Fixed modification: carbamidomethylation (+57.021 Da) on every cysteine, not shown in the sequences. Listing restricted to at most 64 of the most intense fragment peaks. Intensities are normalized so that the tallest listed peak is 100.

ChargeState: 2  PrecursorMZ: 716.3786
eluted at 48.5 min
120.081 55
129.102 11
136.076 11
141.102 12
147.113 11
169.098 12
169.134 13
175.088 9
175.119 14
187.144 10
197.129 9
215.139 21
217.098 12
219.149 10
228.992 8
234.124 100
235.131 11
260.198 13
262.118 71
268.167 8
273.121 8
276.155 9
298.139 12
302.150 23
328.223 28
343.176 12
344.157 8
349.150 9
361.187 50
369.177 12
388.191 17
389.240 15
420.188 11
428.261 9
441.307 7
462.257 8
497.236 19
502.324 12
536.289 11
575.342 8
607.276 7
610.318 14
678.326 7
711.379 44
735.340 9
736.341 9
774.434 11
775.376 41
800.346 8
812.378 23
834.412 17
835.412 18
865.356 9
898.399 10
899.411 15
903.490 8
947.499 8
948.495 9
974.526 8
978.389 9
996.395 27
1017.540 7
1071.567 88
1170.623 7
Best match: NFVPAEAQISDIK, almost certain
PTMs: none; Chemical formula: C64H102N16O21; Matched intensity: 53%; Cleavages seen: 9 of 12; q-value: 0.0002; Observed mass: 1430.743 Da
Explained peaks: {"234.124": "a2", "1071.567": "y10", "262.118": "b2", "120.081": "immonium F", "361.187": "b3", "497.236": "internal-PAEAQ", "610.318": "internal-PAEAQI", "260.198": "y2", "169.134": "internal-VP-CO", "169.098": "internal-PA", "141.102": "internal-PA-CO", "298.139": "internal-PAE", "343.176": "b3-H2O", "369.177": "internal-PAEA", "147.113": "y1", "129.102": "y1-H2O", "536.289": "y10 2+", "774.434": "y7", "197.129": "internal-VP", "462.257": "y4", "903.490": "y8", "974.526": "y9", "268.167": "internal-VPA", "575.342": "y5", "344.157": "b3-NH3", "1170.623": "y11"}

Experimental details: The sample: organism: Metallosphaera javensis; material: whole cells; treatment: none (host monoculture). Proteolysis: trypsin. The fragmentation method was HCD, and the measurements were made on Orbitrap Exploris 480.